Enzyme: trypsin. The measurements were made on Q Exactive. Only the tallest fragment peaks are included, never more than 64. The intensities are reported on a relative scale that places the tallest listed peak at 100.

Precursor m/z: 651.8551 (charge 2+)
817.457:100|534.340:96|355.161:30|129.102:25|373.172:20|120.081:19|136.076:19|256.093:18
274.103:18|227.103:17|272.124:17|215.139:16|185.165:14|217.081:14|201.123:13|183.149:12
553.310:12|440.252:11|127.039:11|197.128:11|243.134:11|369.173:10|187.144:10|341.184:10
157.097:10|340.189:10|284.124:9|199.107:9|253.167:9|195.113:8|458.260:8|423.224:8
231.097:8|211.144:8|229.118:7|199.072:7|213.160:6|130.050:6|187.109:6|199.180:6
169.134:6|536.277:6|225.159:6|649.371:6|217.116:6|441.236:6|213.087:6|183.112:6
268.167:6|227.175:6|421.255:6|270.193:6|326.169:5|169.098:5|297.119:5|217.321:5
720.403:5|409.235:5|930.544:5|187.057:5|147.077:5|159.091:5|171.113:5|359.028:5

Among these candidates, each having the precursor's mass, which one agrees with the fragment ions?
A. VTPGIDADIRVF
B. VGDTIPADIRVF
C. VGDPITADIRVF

Answer: B (VGDTIPADIRVF).

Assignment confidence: confident
Annotated peaks: Imm-F at 120.081 | a2 at 129.102 | b2 at 157.097 | internal PA at 169.098 | internal IP-CO at 183.149 | internal TI-CO at 187.144 | internal TI-H2O at 197.128 | internal DT-H2O at 199.072 | internal DI-CO at 201.123 | internal IP at 211.144 | internal TI at 215.139 | internal DT at 217.081 | internal DI at 229.118 | internal GDT-H2O at 256.093 | internal IR at 270.193 | b3 at 272.124 | internal GDT at 274.103 | internal PAD at 284.124 | b4-H2O at 355.161 | b4 at 373.172 | y7++ at 409.235 | y3 at 421.255 | y4 at 534.340 | internal PADIR at 553.310 | y5 at 649.371 | y6 at 720.403 | y7 at 817.457 | y8 at 930.544